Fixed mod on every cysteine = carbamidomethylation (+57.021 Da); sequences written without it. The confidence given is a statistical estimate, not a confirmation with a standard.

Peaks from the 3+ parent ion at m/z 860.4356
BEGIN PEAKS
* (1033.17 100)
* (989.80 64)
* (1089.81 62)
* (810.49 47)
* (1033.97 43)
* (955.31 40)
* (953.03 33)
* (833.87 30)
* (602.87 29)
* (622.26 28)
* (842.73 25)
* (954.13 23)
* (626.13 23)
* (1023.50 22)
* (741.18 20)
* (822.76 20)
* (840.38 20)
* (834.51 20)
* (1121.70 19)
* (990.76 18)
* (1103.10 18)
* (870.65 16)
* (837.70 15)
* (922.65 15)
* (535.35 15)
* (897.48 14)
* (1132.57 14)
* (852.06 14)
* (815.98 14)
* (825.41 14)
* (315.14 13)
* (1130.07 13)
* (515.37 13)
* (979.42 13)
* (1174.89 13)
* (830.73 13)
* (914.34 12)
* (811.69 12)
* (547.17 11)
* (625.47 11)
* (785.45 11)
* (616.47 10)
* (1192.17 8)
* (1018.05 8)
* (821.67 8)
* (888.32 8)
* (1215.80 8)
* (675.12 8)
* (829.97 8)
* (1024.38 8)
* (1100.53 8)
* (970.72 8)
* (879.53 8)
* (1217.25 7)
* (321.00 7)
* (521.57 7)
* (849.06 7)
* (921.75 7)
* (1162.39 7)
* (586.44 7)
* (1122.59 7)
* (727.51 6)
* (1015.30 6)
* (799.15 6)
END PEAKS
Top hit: AENSLSALQGEMVKAEGEISTLSSK (99%)
Mods: none
Error: +2.1 ppm
Intensity explained: 40%
Bond coverage: 14 of 24
Fragment assignments:
535.35	y5
622.26	y6
921.75	y9
1121.70	y11
625.47	y12^2
675.12	y13^2
833.87	y16^2
989.80	y19^2
1033.17	y20^2
1089.81	y21^2
315.14	b3
515.37	b5
1100.53	b11
829.97	b16^2
979.42	b19^2
1130.07	b22^2
1217.25	b24^2
970.72	b19-H2O^2
616.47	b12^2 or y12-H2O^2
897.48	y17^2 or b9-NH3
1122.59	y11 13C

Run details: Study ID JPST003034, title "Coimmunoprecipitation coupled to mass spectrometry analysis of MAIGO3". Origin (species): Arabidopsis thaliana. Protease for the digest: trypsin. Instrument for these spectra: LTQ Orbitrap. Fragment tolerance: 0.5 m/z.